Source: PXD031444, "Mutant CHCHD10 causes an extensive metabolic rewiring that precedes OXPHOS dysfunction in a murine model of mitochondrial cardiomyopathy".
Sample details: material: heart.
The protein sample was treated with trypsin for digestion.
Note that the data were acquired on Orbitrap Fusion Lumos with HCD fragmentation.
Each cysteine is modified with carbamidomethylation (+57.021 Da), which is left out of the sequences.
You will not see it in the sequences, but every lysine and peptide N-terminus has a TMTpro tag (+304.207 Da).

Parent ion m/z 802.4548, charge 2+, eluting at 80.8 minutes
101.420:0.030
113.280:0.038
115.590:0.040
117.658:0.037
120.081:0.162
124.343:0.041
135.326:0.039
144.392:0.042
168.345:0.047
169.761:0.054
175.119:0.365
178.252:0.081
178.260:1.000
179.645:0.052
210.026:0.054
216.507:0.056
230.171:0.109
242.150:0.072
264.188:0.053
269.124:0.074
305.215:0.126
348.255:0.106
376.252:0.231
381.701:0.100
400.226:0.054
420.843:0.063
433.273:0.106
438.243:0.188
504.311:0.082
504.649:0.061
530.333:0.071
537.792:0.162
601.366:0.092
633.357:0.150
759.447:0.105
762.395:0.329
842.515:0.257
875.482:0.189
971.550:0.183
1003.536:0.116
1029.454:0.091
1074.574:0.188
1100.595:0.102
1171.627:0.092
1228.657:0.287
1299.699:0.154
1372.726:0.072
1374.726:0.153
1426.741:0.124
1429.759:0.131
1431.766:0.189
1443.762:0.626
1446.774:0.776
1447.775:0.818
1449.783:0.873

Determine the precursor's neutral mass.
Using (m/z − 1.00728) × 2, the mass is 1602.895 Da.

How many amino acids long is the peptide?
12 amino acid residues.

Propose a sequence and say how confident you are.
* AGAEELQALLER - high

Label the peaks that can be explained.
175.119 = y1 | 762.395 = b5 | 1228.657 = y11 | 842.515 = y7 | 376.252 = b1 | 875.482 = b6 | 1074.574 = b8 | 971.550 = y8 | 633.357 = b4 | 305.215 = intact tag | 1003.536 = b7 | 433.273 = b2 | 348.255 = a1 | 1100.595 = y9 | 1171.627 = y10 | 601.366 = y5 | 504.311 = b3 | 530.333 = y4

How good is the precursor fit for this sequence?
m/z (calc) = 802.4524; error = +3.0 ppm.